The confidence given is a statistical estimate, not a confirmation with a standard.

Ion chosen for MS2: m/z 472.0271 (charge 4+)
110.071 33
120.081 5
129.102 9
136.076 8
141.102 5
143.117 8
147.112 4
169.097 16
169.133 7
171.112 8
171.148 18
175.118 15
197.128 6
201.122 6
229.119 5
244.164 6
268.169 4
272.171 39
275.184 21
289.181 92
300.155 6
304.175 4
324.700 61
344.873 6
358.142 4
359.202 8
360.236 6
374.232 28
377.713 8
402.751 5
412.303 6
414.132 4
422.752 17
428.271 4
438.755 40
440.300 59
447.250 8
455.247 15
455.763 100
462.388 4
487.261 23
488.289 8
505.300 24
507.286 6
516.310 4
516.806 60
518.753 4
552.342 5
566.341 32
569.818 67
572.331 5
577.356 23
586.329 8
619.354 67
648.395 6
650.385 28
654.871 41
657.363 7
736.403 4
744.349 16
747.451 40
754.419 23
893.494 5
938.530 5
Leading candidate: RIVAHAVEVPAVQSPRR
Probability correct: 99%
Modified residues: none
Explained intensity: 63%
From protein: Sororin (CDCA5, Q96FF9)
Location: 62-78
Organism: Homo sapiens
Residues whose order the peaks leave open: R1-A4, P10-A11, V12-S14, P15-R16
Peak annotations: 455.763: y8(2+), 289.181: b5(2+), 569.818: y10(2+), 619.354: y11(2+), 324.700: b6(2+), 440.300: b4, 654.871: y12(2+), 438.755: b8(2+), 110.071: imm H, 374.232: b7(2+), 505.300: y9(2+), 577.356: b5, 169.097: int. PA, 175.118: y1, 488.289: b9(2+), 447.250: y8-NH3(2+), 143.117: int. VA-CO, 171.112: int. VA, 169.133: int. VP-CO, 300.155: int. AVE, 201.122: int. VE-CO, 197.128: int. VP, 412.303: a4, 648.395: b6, 572.331: b11(2+), 893.494: y8-NH3, 141.102: int. PA-CO, 229.119: int. VE, 428.271: y3, 304.175: y8(3+)

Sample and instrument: Organism(s): Homo sapiens. The protease used was trypsin. Fragmentation method: HCD.